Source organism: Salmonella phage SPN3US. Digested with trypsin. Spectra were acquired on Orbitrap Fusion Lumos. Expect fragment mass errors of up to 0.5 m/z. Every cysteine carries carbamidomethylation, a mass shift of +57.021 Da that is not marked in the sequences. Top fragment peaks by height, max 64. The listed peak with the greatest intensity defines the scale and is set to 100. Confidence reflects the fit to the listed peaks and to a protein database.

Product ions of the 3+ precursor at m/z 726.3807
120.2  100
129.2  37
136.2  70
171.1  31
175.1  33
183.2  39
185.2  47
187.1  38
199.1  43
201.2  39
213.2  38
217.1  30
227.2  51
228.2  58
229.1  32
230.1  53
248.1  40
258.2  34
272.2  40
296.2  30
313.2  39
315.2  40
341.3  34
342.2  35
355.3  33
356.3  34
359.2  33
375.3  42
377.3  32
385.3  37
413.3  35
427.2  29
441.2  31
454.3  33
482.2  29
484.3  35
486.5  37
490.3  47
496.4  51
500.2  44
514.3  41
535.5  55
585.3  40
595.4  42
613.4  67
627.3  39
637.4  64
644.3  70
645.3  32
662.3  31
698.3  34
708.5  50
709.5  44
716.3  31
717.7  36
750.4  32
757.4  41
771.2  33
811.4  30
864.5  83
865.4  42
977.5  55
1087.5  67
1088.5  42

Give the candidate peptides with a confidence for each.
[Delta:H(2)C(2)]-RGEM[Oxidation]QLNTDIINLFLETK
Est. probability: 85%

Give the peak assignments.
b1 = 183.2; b3(2+) = 185.2; y2 = 248.1; y3 = 377.3; b7-H2O(2+) = 427.2; y4 = 490.3; y5 = 637.4; b5 = 644.3; b5 iso1 = 645.3; y6 = 750.4; b6 = 757.4; b13(2+) = 771.2; y7 = 864.5; y7 iso1 = 865.4; y8 = 977.5; b9 = 1087.5; b9 iso1 = 1088.5

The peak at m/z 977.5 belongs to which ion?
The peak at m/z 977.5 is y8: the last 8 residues (INLFLETK), charge 1+.

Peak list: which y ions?
y2, y3, y4, y5, y6, y7 and y8.

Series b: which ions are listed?
b1, b3, b5, b6, b9 and b13.

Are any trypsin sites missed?
Cleavage was missed after R1, for a total of 1.